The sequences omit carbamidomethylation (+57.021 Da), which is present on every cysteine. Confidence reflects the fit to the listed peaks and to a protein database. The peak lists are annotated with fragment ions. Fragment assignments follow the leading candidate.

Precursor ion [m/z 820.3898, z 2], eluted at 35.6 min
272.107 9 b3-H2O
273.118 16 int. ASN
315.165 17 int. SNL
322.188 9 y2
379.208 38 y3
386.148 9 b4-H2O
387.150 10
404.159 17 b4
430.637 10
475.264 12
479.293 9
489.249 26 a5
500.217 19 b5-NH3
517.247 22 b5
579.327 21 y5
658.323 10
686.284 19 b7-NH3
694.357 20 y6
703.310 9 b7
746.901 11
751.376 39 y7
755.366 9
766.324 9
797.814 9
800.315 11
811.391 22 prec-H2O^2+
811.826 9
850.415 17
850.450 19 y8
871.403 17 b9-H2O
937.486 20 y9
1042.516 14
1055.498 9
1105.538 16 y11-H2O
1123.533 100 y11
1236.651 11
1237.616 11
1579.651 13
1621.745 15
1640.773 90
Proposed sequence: MASNLGESVGDTVGFR
Confidence: 99%
Other contenders: none in contention
PTMs: none
Chemical formula: C68H110N20O25S
Precursor error: -1.3 ppm
Bonds covered: 9 of 15
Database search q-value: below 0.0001
Protein's organism: Caulobacter vibrioides
Residues the ladder does not order: M1-N4, G6-E7, T12-V13, F15-R16

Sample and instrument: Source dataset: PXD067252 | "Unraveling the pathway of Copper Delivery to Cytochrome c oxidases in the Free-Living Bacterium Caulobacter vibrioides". Material from Caulobacter vibrioides NA1000 was analysed. Conditions of this sample: strain: NA1000; material: whole cells. Enzyme: trypsin. What were the spectra measured on? timsTOF Pro.